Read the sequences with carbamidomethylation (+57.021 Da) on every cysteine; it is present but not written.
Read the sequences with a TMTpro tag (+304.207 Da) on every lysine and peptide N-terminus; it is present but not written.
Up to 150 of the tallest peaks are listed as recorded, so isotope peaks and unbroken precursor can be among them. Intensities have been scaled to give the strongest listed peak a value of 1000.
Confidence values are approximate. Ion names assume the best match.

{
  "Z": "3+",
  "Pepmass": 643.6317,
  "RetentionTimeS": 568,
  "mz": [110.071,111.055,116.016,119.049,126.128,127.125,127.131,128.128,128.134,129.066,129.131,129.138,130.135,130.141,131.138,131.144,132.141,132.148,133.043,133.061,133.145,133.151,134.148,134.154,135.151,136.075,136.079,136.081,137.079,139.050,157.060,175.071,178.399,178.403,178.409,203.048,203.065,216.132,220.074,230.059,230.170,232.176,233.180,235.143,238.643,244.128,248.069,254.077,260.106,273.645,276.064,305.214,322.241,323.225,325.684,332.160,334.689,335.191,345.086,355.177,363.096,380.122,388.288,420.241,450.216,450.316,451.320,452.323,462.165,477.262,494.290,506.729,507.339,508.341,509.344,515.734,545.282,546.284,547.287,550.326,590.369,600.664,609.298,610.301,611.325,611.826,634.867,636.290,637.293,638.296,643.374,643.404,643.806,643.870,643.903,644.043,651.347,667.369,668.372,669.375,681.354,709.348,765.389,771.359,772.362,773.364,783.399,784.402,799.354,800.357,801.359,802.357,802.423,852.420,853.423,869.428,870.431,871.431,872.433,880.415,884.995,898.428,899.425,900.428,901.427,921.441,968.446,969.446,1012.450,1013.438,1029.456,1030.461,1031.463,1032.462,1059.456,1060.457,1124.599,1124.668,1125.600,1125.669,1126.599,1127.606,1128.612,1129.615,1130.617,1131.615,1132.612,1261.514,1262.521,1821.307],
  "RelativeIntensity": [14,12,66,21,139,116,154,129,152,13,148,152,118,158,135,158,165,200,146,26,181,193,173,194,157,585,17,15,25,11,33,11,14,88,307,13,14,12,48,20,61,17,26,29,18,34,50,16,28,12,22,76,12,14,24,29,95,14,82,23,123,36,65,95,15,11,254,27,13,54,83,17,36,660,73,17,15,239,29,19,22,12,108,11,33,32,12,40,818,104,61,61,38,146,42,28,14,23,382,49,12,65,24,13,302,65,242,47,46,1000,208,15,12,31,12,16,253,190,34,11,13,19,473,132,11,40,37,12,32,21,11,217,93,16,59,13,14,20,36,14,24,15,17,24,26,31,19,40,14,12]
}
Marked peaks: 451.320 = y1 +K | 508.341 = y2 +G | 668.372 = y3 +C | 334.689 = y3^2 | 783.399 = y4 +D | 870.431 = y5 +S | 1030.461 = y6 +C | 515.734 = y6^2 | 420.241 = b1 +D | 477.262 = b2 +G | 637.293 = b3 +C | 800.357 = b4 +Y | 899.425 = b5 +V | 1059.456 = b6 +C | 1261.514 = b8 +SD | 651.347 = y3-17 | 765.389 = y4-18 | 852.420 = y5-18 | 1012.450 = y6-18 | 1013.438 = y6-17 | 506.729 = y6-18^2 | 609.298 = a3 | 772.362 = a4 | 871.431 = a5 | 1031.463 = a6 | 175.071 = int(SD-28) | 203.065 = int(SD) | 220.074 = int(CS-28) | 230.059 = int(CS-18) | 248.069 = int(CS) | 260.106 = int(VC) | 276.064 = int(DC) | 345.086 = int(CSD-18) | 363.096 = int(CSD) | 462.165 = int(VCSD) | 133.043 = immonium C(cam) | 136.075 = immonium Y | 305.214 = intact tag | 126.128 = tag reporter | 127.125 = tag reporter | 127.131 = tag reporter | 128.128 = tag reporter | 128.134 = tag reporter | 129.131 = tag reporter | 129.138 = tag reporter | 130.135 = tag reporter | 130.141 = tag reporter | 131.138 = tag reporter | 131.144 = tag reporter | 132.141 = tag reporter | 132.148 = tag reporter | 133.145 = tag reporter | 133.151 = tag reporter | 134.148 = tag reporter | 134.154 = tag reporter | 135.151 = tag reporter | 137.079 = immonium Y isotope | 335.191 = y3^2 isotope | 452.323 = y1 isotope | 509.344 = y2 isotope | 610.301 = a3 isotope | 638.296 = b3 isotope | 669.375 = y3 isotope | 773.364 = a4 isotope | 784.402 = y4 isotope | 801.359 = b4 isotope | 802.357 = b4 2nd isotope | 853.423 = y5-18 isotope | 872.433 = a5 isotope | 900.428 = b5 isotope | 901.427 = b5 2nd isotope | 1032.462 = a6 isotope | 1060.457 = b6 isotope | 1262.521 = b8 isotope
Peptide call: DGCYVCSDCGK
Match confidence: 0.99
Modified residues: only the fixed ones; Error: +0.5 ppm; Matched intensity: 80%; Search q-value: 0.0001

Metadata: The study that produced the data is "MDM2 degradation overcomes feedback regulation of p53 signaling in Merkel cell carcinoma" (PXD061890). This sample is of Homo sapiens origin. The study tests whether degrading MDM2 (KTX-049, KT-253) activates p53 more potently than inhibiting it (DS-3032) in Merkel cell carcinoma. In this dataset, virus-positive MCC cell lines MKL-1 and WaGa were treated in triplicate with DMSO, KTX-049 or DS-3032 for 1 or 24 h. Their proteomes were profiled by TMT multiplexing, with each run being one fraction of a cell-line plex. enzyme=trypsin. These are HCD spectra acquired on Orbitrap Fusion Lumos.